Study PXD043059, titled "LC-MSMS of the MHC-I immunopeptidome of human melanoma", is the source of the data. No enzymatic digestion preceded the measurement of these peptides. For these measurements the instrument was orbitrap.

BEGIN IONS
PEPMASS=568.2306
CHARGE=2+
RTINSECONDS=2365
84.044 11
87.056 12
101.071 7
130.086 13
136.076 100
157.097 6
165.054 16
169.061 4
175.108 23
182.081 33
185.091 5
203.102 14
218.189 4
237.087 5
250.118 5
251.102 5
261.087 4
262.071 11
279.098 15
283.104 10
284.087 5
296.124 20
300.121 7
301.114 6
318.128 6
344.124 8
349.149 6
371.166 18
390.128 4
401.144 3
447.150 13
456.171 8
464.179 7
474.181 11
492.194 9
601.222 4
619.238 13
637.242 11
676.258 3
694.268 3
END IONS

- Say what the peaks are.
  182.081: y1+ +Y, 296.124: y2+ +N, 203.102: b2+ +TT, 318.128: b3+ +D, 492.194: b5+ +SS, 279.098: y2-NH3+, 464.179: y4-NH3+, 185.091: b2-H2O+, 300.121: b3-H2O+, 474.181: b5-H2O+, 637.242: b6-H2O+, 694.268: b7-H2O+, 175.108: a2+, 251.102: int. SY, 349.149: int. YGQ, 84.044: imm(Q-NH3), 87.056: imm(N), 101.071: imm(Q), 136.076: imm(Y)

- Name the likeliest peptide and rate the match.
  1. TTDSSYGQNY (confident, 99%)

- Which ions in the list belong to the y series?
  y1 and y2.

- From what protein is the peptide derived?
  TATA-binding protein-associated factor 2N (TAF15, Q92804), residues 41 to 50.